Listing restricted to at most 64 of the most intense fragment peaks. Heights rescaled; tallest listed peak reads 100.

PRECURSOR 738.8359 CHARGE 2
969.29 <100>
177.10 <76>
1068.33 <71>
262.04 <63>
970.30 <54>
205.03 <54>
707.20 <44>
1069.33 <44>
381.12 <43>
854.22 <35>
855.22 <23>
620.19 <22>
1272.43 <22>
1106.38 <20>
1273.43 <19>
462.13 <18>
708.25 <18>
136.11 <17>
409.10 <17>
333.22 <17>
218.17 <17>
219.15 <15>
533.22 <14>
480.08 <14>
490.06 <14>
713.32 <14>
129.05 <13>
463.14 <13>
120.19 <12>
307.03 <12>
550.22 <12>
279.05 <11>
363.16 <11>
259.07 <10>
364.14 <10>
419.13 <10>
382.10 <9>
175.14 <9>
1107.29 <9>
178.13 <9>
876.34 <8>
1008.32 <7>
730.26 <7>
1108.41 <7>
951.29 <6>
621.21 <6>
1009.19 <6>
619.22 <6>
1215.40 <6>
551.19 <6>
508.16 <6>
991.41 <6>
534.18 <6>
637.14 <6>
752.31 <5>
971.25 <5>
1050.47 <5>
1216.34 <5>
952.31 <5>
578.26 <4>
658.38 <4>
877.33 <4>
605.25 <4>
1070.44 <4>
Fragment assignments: 120.19 imm. F | 129.05 y1-H2O | 177.10 a2 | 205.03 b2 | 218.17 y2 | 262.04 b3 | 333.22 y3 | 381.12 a4 | 409.10 b4 | 462.13 y4 | 480.08 a5 | 490.06 b5-H2O | 508.16 b5 | 533.22 y5 | 534.18 y5 isotope | 605.25 b6-H2O | 620.19 y6 | 621.21 y6 isotope | 707.20 y7 | 708.25 y7 isotope | 752.31 b7-H2O | 854.22 y8 | 855.22 y8 isotope | 951.29 y9-H2O | 969.29 y9 | 970.30 y9 isotope | 1050.47 y10-H2O | 1068.33 y10 | 1069.33 y10 isotope | 1215.40 y11 | 1216.34 y11 isotope | 1272.43 y12 | 1273.43 y12 isotope
Assignment: GFGFVDFSSAEDAK - 99%
Formula: C67H93N15O23; Mass error: +0.3 ppm; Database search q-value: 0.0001; Measured neutral mass: 1475.657 Da

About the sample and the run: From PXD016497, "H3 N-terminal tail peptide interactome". Sample from Xenopus laevis. Sample conditions: material: egg extract; extract: biotinylated H3.3 N-terminal tail peptide pull-down, streptavidin beads. The protease used was trypsin. Fragmentation was carried out by HCD, with Orbitrap Fusion as the instrument. Fragment tolerance: 0.5 m/z.